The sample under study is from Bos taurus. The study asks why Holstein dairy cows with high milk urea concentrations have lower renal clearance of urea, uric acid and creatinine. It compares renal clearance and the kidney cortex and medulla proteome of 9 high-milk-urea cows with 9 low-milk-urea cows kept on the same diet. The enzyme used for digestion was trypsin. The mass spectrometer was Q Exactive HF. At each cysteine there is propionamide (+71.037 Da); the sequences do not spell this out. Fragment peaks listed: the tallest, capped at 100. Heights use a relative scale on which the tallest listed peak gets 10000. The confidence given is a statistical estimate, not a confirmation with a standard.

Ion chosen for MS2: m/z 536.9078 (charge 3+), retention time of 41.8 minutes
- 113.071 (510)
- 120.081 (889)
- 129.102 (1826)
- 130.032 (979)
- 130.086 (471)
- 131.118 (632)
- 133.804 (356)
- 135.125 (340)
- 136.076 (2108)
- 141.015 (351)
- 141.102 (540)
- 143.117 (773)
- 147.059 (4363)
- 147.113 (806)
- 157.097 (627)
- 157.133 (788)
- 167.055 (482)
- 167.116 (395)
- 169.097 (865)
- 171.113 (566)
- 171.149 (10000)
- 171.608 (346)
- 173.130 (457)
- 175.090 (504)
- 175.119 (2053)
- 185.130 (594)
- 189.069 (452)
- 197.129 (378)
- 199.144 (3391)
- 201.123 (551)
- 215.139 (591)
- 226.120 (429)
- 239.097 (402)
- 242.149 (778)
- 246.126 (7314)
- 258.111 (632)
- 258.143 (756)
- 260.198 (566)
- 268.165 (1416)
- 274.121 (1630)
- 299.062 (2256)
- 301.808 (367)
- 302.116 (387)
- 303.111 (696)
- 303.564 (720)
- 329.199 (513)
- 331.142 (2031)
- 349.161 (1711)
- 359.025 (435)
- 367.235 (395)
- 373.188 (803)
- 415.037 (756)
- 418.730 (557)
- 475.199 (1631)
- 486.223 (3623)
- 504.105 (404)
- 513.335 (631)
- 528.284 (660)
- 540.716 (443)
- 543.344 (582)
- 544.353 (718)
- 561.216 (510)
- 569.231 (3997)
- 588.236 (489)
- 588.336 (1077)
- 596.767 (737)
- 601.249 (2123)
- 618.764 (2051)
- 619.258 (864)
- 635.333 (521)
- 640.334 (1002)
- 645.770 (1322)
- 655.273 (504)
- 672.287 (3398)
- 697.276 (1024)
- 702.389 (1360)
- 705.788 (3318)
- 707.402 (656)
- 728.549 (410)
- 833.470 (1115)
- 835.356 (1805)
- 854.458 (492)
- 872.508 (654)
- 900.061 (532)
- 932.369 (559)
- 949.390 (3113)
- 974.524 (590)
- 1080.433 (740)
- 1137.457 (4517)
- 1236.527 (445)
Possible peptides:
1. VVCVGMNYADHCR (high, 99%)
PTMs: only the fixed ones
Formula: C66H105N21O20S3
Theoretical neutral mass: 1607.7007 Da
Precursor error: +0.5 ppm
Cleavages seen: 11 of 12
Precursor neutral mass: 1607.702 Da
Order not shown by the fragments: none
Identified fragments:
m/z 175.119: y1+
m/z 349.161: y2+
m/z 486.223: y3+
m/z 601.249: y4+
m/z 672.287: y5+
m/z 835.356: y6+
m/z 949.390: y7+
m/z 475.199: y7++
m/z 1080.433: y8+
m/z 540.716: y8++
m/z 1137.457: y9+
m/z 569.231: y9++
m/z 1236.527: y10+
m/z 618.764: y10++
m/z 705.788: y11++
m/z 199.144: b2+
m/z 373.188: b3+
m/z 932.369: y7-NH3+
m/z 697.276: y11-NH3++
m/z 171.149: a2+
m/z 129.102: VG-CO internal
m/z 157.097: VG internal
m/z 189.069: GM internal
m/z 246.126: VC-CO internal
m/z 274.121: VC internal
m/z 303.111: GMN internal
m/z 331.142: CVG internal
m/z 136.076: Y immonium